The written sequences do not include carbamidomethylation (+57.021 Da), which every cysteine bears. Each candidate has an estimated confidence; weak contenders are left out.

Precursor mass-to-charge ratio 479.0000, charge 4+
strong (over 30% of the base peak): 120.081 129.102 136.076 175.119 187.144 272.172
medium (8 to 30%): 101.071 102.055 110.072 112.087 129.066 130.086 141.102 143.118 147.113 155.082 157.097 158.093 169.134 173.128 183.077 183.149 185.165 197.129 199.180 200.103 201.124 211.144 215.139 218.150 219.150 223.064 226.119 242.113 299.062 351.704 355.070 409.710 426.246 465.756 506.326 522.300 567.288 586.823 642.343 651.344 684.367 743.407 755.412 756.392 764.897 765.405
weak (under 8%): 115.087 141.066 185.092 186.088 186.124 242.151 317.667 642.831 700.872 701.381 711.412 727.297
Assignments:
175.119 y1 +R
351.704 y5 2+
465.756 y7 2+ +LD
522.300 y8 2+ +I
586.823 y9 2+ +E
651.344 y10 2+ +E
700.872 y11 2+ +V
200.103 b2 +AQ
158.093 y1-NH3
642.343 y10-H2O 2+
642.831 y10-NH3 2+
756.392 y13-NH3 2+
183.077 b2-NH3
101.071 Q immonium
102.055 E immonium
112.087 R-NH3 immonium
Potential peptides: {"AQSPGAVEEILDRENKR picked at isotope +1": 0.80, "AQ[+0.9840]SPGAVEEILDRENKR": 0.10}
A deamidated peptide is hard to tell from a heavier isotope of the unmodified one.
Protein: BET1-like protein (BET1L, Q9NYM9)
Species: Homo sapiens

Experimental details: The sample was obtained from Homo sapiens. The sample: material: peripheral blood mononuclear cells; treatment: inflammatory stimulation plus dexamethasone; extract: nuclear proteins; method: Q Exactive LC-MS/MS. Proteolysis: trypsin. Fragmentation = HCD.